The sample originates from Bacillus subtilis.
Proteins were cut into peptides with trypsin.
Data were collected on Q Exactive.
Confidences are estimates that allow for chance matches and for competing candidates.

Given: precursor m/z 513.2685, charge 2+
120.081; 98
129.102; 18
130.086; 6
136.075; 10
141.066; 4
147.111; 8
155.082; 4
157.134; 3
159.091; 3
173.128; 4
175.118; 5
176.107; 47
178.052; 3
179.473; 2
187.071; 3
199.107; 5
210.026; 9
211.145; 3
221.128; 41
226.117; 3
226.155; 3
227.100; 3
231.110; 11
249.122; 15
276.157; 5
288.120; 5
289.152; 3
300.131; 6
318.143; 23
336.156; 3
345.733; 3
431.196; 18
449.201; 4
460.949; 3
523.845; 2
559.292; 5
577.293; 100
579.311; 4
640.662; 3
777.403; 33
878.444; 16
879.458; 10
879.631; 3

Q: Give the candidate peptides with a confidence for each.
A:
- FTSIPGFEK (high, 98%)

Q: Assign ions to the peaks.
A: imm. F = 120.08, y(1)-H2O = 129.10, y(1)-NH3 = 130.09, y(1) = 147.11, internal PG = 155.08, internal IP = 211.15, a(2) = 221.13, b(2)-H2O = 231.11, b(2) = 249.12, y(2) = 276.16, y(5)++ = 289.15, b(3)-H2O = 318.14, b(3) = 336.16, y(5)-H2O = 559.29, y(5) = 577.29, y(7) = 777.40